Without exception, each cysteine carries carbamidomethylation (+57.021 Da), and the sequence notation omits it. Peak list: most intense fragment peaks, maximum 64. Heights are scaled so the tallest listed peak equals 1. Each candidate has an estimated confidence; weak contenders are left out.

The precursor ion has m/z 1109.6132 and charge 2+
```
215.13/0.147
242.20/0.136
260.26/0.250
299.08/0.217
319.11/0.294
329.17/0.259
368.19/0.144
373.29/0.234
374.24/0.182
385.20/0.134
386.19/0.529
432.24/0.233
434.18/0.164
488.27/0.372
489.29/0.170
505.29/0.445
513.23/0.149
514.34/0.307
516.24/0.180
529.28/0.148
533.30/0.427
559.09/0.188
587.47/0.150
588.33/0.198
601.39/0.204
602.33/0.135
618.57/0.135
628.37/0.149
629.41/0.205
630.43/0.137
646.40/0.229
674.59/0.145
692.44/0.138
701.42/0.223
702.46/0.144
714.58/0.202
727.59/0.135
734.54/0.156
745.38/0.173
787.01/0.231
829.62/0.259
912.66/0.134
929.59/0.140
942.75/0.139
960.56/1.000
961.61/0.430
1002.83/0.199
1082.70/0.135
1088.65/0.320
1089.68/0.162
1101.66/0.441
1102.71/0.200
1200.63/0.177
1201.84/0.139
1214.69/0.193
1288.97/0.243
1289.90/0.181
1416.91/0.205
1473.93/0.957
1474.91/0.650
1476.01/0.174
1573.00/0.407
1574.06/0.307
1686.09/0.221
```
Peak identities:
960.56	y8
1473.93	y14
1474.91	y14 M+1
386.19	b4
505.29	a5
961.61	y8 M+1
533.30	b5
1573.00	y15
488.27	y4
1088.65	y9
1574.06	y15 M+1
329.17	b3
260.26	y2
373.29	y3
787.01	y15²⁺
646.40	b6
1686.09	y16
629.41	b6-NH3
1416.91	y13
601.39	y10²⁺
1002.83	y19²⁺
516.24	b5-NH3
745.38	b7
1089.68	y9 M+1
734.54	y6
587.47	y5
628.37	b6-H2O
215.13	b2
368.19	b4-H2O
242.20	y2-H2O
727.59	b7-H2O
Call: DVNGFLVGGASLKPEFVDIIK
ID confidence: firm
Alternative assignments: none found
Modified residues: none | Formula: C103H164N24O30 | Monoisotopic mass: 2217.2045 Da | Mass error: +3.3 ppm | Matched intensity: 61% | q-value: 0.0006 | Protein: Triosephosphate isomerase, glycosomal (P04789) | Protein positions: 227-247 | Protein's organism: Trypanosoma brucei | Precursor neutral mass: 2217.212 Da

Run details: The specimen is from Trypanosoma brucei. Conditions of this sample: strain: procyclic form 29-13; material: mitochondrial extract; extract: streptavidin pulldown of biotinylated proteins; genotype: parental (no TurboID). Proteolysis: trypsin. Acquired on Orbitrap Fusion Lumos with HCD. Expect fragment mass errors of up to 0.5 m/z.